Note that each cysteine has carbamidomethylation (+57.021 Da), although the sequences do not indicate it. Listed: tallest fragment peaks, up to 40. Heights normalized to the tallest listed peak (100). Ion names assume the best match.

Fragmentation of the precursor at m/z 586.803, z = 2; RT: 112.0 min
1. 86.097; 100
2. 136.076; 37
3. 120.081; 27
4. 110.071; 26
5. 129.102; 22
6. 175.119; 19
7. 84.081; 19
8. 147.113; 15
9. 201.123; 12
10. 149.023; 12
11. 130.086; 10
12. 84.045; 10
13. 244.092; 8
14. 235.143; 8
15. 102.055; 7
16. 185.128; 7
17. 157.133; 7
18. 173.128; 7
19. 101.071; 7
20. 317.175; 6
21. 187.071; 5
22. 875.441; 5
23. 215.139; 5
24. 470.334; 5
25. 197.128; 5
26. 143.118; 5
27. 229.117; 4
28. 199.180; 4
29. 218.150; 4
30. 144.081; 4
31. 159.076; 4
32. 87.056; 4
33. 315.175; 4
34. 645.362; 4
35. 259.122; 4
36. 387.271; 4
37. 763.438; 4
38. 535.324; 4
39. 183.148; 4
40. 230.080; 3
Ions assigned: 147.11 y1 +K, 218.15 y2 +A, 535.32 y5 +FGL, 763.44 y7 +ID, 129.10 y1-H2O, 130.09 y1-NH3, 201.12 y2-NH3, 235.14 a2, 157.13 internal LA-CO, 185.13 internal LA, 229.12 internal ID, 84.08 imm K-NH3, 86.10 imm L/I, 120.08 imm F, 136.08 imm Y
What it could be:
* VYM(+15.99)IDFGLAK | good, 90%
Modified residues: oxidation on M3
Elemental formula: C55H85N11O15S
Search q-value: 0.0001

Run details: Taxon: Schistosoma mansoni. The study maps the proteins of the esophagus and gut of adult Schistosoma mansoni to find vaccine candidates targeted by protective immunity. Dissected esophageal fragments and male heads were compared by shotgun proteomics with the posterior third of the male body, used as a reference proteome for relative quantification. Sample details: material: male posterior third (back end); time: adult, 45 days after mouse infection; sex: male. The peptides result from digestion with trypsin.